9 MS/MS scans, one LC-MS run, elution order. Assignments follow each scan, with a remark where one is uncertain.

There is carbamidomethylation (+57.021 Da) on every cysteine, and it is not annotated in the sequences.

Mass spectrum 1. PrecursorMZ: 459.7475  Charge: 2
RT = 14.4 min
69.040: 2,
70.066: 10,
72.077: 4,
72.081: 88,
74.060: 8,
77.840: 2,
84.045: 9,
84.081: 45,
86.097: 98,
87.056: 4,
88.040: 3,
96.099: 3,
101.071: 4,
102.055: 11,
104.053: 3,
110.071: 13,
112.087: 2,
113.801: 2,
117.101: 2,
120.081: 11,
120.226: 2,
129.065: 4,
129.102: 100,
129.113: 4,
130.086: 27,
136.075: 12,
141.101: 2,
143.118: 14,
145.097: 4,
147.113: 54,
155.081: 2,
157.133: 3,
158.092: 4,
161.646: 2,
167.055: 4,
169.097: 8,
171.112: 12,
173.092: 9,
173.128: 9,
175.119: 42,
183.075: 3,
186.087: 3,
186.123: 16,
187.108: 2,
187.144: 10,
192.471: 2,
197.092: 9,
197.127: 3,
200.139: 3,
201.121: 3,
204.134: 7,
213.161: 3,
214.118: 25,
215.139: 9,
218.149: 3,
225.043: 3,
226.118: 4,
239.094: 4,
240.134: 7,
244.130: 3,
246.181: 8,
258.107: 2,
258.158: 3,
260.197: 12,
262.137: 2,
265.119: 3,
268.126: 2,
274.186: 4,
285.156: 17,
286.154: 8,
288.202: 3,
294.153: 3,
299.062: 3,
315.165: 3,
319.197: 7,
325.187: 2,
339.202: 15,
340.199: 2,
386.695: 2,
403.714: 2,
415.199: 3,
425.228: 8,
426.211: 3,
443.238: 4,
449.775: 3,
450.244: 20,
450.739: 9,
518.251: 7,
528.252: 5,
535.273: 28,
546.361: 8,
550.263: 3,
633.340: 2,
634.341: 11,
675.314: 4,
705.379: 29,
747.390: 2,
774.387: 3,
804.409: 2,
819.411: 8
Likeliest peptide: VNAVSETAK
Confidence: very likely, 95%
Modifications: none; Bond coverage: 7 of 8
Explained peaks: 72.081 is imm. V; 74.060 is imm. T; 84.045 is imm. E-H2O; 84.081 is imm. K-NH3; 87.056 is imm. N; 102.055 is imm. E; 129.102 is y1-H2O; 130.086 is y1-NH3; 147.113 is y1; 186.123 is a2; 197.092 is b2-NH3; 200.139 is y2-H2O; 201.121 is y2-NH3; 214.118 is b2; 218.149 is y2; 268.126 is b3-NH3; 285.156 is b3; 319.197 is y3; 450.739 is prec-H2O++; 518.251 is y5-NH3; 535.273 is y5; 634.341 is y6; 705.379 is y7; 819.411 is y8

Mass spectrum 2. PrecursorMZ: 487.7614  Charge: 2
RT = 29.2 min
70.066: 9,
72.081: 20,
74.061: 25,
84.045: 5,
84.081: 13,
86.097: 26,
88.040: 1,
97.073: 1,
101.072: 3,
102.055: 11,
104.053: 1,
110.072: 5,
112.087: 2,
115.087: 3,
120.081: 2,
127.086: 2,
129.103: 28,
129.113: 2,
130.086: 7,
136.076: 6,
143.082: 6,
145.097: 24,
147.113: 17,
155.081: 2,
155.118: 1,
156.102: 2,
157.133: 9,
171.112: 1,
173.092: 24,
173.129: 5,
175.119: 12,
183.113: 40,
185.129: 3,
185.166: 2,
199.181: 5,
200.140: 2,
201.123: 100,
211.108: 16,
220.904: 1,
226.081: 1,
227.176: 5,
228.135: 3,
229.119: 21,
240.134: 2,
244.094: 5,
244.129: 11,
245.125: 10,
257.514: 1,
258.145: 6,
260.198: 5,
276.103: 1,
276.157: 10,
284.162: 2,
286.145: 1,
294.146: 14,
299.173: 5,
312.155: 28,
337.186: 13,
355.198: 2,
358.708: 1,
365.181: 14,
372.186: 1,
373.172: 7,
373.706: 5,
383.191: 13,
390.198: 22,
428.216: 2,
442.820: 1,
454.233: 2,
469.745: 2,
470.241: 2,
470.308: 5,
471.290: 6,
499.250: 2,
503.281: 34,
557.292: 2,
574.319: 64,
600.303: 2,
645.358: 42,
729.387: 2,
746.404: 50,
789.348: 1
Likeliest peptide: EVTAALNEK
Confidence: near certain, 99%
Modifications: none; Bond coverage: 7 of 8
Explained peaks: 72.081 is imm. V; 74.061 is imm. T; 84.045 is imm. E-H2O; 84.081 is imm. K-NH3; 86.097 is imm. L/I; 102.055 is a1; 115.087 is internal AA-CO; 129.103 is y1-H2O; 130.086 is y1-NH3; 143.082 is internal AA; 145.097 is internal TA-CO; 147.113 is y1; 155.081 is internal TA-H2O; 157.133 is internal AL-CO; 173.092 is internal TA; 185.129 is internal AL; 200.140 is internal LN-CO; 201.123 is a2; 211.108 is b2-H2O; 226.081 is internal NE-H2O; 228.135 is internal LN; 229.119 is b2; 244.094 is internal NE; 244.129 is internal TAA; 258.145 is y2-H2O; 276.157 is y2; 299.173 is internal ALN; 312.155 is b3-H2O; 372.186 is y3-H2O; 373.172 is y3-NH3; 373.706 is y7++; 383.191 is b4-H2O; 390.198 is y3; 428.216 is internal ALNE; 454.233 is b5-H2O; 503.281 is y4; 557.292 is y5-NH3; 574.319 is y5; 645.358 is y6; 746.404 is y7

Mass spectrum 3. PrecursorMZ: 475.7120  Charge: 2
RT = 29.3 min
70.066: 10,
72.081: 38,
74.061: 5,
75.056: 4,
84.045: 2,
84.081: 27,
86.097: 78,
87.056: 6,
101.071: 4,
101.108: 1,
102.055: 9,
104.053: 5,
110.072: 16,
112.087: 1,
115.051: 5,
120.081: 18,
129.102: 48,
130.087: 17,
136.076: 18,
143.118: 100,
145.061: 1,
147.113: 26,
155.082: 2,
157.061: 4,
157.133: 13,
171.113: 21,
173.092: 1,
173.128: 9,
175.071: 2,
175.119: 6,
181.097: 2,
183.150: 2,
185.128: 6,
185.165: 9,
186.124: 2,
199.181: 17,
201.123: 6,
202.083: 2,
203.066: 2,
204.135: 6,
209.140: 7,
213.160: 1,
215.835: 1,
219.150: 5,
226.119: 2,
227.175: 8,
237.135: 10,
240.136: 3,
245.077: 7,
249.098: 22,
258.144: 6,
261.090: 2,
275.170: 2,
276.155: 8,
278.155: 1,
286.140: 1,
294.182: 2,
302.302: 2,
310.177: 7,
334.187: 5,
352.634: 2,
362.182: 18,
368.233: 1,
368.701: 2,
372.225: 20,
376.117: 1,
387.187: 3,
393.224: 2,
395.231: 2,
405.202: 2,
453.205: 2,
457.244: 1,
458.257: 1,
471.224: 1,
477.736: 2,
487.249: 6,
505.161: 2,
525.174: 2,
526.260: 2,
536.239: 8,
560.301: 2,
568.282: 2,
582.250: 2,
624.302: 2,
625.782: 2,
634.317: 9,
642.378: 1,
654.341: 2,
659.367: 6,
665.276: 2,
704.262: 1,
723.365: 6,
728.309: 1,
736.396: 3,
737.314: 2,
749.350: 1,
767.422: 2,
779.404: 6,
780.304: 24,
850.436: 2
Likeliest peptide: GIDEMEEK
Confidence: very likely, 90%
Modifications: none; Bond coverage: 6 of 7
Explained peaks: 84.045 is imm. E-H2O; 84.081 is imm. K-NH3; 86.097 is imm. L/I; 101.108 is imm. K; 102.055 is imm. E; 104.053 is imm. M; 129.102 is y1-H2O; 130.087 is y1-NH3; 143.118 is a2; 147.113 is y1; 171.113 is b2; 258.144 is a3; 276.155 is y2; 286.140 is b3; 376.117 is internal DEM; 387.187 is y3-H2O; 405.202 is y3; 505.161 is internal DEME; 536.239 is y4; 665.276 is y5; 780.304 is y6

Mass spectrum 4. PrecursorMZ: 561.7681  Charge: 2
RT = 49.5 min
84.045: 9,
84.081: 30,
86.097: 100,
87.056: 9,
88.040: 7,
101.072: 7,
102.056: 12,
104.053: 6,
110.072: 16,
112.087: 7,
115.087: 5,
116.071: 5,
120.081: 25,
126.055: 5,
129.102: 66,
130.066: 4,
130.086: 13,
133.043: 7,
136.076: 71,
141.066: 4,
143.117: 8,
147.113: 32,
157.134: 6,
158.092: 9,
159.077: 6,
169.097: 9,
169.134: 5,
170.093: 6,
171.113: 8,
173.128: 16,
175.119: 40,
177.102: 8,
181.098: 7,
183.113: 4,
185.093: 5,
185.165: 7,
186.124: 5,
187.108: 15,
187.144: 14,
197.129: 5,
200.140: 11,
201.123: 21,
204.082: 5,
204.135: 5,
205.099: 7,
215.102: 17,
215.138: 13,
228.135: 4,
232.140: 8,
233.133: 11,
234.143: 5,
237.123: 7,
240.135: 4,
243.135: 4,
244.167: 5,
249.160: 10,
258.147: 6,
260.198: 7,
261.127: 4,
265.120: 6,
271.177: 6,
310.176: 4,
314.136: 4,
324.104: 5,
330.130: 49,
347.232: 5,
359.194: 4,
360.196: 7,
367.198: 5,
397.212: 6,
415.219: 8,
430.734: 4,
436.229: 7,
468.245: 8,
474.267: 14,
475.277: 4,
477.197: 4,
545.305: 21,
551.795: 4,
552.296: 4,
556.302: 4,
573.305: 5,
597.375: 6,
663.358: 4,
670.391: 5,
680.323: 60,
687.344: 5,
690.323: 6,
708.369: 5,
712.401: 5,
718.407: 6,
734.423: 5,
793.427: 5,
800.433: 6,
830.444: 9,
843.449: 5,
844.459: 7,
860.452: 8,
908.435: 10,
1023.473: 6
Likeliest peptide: VDDIPDTYGK
Confidence: near certain, 98%
Modifications: none; Bond coverage: 8 of 9
Explained peaks: 84.081 is imm. K-NH3; 86.097 is imm. L/I; 88.040 is imm. D; 129.102 is y1-H2O; 130.086 is y1-NH3; 136.076 is imm. Y; 147.113 is y1; 186.124 is y2-H2O; 187.108 is a2; 204.135 is y2; 215.102 is b2; 314.136 is internal PDT; 330.130 is b3; 367.198 is y3; 397.212 is y7++; 468.245 is y4; 477.197 is internal PDTY; 680.323 is y6; 908.435 is y8; 1023.473 is y9

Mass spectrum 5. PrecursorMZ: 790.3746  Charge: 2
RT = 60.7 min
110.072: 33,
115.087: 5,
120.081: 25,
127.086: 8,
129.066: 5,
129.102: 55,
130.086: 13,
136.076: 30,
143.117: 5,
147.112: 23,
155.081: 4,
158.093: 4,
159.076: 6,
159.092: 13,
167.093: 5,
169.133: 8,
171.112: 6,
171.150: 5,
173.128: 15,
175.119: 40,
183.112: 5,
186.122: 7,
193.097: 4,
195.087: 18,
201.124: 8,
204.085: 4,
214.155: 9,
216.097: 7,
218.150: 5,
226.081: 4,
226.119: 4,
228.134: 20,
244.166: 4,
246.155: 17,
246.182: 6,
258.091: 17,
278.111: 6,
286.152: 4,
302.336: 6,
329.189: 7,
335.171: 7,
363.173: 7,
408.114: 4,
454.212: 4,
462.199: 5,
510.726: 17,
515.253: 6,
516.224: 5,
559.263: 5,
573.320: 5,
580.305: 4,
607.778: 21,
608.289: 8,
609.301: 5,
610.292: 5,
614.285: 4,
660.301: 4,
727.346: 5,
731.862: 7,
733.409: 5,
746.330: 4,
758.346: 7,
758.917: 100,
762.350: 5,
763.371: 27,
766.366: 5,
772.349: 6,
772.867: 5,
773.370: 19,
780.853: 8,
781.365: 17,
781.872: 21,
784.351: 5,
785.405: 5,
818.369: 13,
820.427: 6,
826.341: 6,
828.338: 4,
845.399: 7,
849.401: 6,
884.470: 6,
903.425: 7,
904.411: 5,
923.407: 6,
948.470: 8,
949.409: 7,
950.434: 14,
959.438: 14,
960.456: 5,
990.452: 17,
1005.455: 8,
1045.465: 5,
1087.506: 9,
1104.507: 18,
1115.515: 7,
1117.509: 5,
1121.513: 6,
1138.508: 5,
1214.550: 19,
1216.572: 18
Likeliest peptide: GTGFLNSHADEIYR
Confidence: very likely, 85%
Modifications: none; Bond coverage: 9 of 13
Explained peaks: 110.072 is imm. H; 120.081 is imm. F; 136.076 is imm. Y; 158.093 is y1-NH3; 159.076 is b2; 175.119 is y1; 216.097 is b3; 335.171 is a4; 363.173 is b4; 580.305 is y4; 609.301 is y10++; 660.301 is b7-NH3; 766.366 is y6; 781.365 is prec-H2O++; 781.872 is prec-NH3++; 903.425 is y7; 990.452 is y8; 1104.507 is y9

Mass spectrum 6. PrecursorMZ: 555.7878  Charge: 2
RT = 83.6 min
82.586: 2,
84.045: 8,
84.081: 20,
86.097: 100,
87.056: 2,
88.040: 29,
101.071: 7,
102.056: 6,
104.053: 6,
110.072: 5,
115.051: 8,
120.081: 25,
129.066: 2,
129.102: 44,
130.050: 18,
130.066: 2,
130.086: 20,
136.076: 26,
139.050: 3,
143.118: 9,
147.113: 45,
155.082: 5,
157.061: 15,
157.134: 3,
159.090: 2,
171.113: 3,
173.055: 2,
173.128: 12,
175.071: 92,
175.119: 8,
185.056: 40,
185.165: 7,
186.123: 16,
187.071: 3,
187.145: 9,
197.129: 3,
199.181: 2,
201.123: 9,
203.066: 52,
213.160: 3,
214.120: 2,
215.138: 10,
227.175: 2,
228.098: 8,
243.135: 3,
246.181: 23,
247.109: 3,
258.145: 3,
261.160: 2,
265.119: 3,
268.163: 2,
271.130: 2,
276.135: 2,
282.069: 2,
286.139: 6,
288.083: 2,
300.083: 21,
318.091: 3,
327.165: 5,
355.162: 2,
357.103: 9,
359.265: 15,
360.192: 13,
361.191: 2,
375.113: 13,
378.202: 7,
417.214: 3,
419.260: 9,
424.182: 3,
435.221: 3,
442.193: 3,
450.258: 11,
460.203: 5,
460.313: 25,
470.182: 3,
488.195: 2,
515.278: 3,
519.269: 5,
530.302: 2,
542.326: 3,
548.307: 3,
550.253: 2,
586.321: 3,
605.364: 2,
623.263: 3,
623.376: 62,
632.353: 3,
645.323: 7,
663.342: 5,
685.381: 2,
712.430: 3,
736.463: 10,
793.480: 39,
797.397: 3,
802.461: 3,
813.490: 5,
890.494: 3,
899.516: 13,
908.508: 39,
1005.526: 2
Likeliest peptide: none found

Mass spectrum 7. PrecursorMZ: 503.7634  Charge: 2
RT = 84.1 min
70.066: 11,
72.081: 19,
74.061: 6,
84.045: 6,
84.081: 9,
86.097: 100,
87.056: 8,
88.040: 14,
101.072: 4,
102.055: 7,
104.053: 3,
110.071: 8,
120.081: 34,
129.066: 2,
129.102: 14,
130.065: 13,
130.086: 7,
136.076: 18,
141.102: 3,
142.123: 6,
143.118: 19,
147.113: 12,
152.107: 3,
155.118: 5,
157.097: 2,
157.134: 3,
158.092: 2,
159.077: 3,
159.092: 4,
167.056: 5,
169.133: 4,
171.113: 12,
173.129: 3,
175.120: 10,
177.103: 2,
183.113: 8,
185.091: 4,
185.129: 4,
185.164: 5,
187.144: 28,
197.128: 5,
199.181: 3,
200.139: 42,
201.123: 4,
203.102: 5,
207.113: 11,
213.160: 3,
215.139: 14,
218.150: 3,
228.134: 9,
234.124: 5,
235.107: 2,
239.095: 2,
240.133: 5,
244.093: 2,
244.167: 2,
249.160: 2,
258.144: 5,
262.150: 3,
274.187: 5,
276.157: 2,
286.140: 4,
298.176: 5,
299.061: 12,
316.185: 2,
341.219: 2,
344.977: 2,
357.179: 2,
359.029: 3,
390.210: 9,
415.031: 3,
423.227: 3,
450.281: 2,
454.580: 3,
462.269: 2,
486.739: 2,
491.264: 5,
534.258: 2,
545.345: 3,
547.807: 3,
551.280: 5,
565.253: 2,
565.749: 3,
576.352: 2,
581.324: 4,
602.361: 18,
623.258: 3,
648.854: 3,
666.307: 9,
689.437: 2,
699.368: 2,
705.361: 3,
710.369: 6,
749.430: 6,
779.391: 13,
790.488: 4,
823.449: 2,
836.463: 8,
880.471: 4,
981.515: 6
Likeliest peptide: NLLDQFEK
Confidence: very likely, 90%
Modifications: none; Bond coverage: 6 of 7
Explained peaks: 84.045 is imm. E-H2O; 84.081 is imm. K-NH3; 86.097 is imm. L/I; 87.056 is a1; 88.040 is imm. D; 101.072 is imm. Q; 102.055 is imm. E; 120.081 is imm. F; 129.102 is y1-H2O; 130.086 is y1-NH3; 147.113 is y1; 200.139 is a2; 228.134 is b2; 258.144 is y2-H2O; 276.157 is y2; 341.219 is b3; 357.179 is internal LDQ; 423.227 is y3; 534.258 is y4-NH3; 551.280 is y4; 666.307 is y5; 779.391 is y6

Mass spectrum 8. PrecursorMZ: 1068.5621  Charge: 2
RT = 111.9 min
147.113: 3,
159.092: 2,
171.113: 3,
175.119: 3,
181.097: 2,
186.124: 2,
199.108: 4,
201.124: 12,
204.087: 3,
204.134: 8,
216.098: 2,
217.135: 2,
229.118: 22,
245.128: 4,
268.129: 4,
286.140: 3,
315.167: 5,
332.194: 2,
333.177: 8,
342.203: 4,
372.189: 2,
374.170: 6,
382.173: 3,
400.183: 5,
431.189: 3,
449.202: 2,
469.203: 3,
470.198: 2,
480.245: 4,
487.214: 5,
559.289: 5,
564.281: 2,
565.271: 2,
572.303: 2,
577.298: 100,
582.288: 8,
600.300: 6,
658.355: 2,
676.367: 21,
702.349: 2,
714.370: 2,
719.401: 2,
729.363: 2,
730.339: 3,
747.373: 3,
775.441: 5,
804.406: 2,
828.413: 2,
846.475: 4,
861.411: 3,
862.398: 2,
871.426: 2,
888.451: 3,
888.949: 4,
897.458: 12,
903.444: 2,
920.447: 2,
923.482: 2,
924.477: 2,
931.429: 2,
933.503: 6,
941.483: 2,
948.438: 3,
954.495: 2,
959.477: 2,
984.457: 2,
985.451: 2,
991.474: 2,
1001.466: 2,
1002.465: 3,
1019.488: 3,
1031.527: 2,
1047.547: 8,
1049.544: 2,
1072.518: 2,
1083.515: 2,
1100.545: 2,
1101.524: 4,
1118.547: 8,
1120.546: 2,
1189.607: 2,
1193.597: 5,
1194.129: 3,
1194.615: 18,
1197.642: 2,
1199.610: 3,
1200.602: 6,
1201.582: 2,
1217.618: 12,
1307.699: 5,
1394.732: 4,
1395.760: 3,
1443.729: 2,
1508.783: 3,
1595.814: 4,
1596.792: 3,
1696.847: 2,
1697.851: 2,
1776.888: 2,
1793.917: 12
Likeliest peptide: none found

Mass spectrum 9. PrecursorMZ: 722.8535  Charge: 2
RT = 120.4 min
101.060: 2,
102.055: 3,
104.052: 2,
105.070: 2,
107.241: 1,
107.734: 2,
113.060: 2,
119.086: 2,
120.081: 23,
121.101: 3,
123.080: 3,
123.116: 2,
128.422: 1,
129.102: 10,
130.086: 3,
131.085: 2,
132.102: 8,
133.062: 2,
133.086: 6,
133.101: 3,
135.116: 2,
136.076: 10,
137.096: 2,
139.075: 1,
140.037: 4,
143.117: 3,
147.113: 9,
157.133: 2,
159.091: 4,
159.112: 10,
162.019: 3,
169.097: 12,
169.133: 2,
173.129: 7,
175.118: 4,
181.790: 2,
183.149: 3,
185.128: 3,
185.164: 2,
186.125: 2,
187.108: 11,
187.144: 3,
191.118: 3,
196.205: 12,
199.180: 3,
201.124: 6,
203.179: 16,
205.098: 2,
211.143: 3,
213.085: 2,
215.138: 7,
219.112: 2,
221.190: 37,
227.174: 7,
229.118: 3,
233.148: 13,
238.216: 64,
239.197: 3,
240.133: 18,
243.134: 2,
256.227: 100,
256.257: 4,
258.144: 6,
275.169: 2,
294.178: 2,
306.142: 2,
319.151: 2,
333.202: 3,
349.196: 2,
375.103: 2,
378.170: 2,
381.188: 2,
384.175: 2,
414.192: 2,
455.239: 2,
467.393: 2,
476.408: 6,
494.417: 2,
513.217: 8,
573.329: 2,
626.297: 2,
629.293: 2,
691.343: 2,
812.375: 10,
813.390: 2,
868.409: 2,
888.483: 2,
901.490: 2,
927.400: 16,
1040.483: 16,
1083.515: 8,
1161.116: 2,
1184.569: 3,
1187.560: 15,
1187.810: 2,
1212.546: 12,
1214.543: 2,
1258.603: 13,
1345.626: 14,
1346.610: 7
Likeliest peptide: unknown

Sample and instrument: Enzyme used for proteolysis: trypsin.